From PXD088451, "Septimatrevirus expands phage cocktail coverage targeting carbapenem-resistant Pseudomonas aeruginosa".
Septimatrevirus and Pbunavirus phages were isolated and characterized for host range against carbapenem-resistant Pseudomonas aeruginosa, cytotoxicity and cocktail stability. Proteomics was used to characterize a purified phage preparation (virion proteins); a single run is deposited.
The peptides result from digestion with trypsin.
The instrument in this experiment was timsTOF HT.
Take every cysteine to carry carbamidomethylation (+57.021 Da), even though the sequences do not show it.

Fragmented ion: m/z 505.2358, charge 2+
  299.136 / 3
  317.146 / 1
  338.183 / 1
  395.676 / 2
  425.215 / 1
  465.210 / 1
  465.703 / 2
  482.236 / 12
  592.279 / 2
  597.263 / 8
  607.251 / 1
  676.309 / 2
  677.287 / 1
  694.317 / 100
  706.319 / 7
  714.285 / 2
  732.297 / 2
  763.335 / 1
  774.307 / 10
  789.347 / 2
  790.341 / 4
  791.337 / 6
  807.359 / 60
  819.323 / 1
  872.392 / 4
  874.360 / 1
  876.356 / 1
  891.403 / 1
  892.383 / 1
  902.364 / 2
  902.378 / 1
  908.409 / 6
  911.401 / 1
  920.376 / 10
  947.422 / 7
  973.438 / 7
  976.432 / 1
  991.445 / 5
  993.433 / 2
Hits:
- TTTNCDGIK (prob. 0.98)
Modified residues: only the fixed ones | Formula: C39H68N12O17S | Precursor mass error: +2.4 ppm | Intensity explained: 31% | Bond coverage: 4 of 8 | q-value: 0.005 | Observed mass: 1008.457 Da
Peak annotations:
mz,ion
592.279,y5
706.319,y6
807.359,y7
908.409,y8
789.347,y7-H2O
790.341,y7-NH3
395.676,y7-NH3++
891.403,y8-NH3
299.136,int TTN-H2O
317.146,int TTN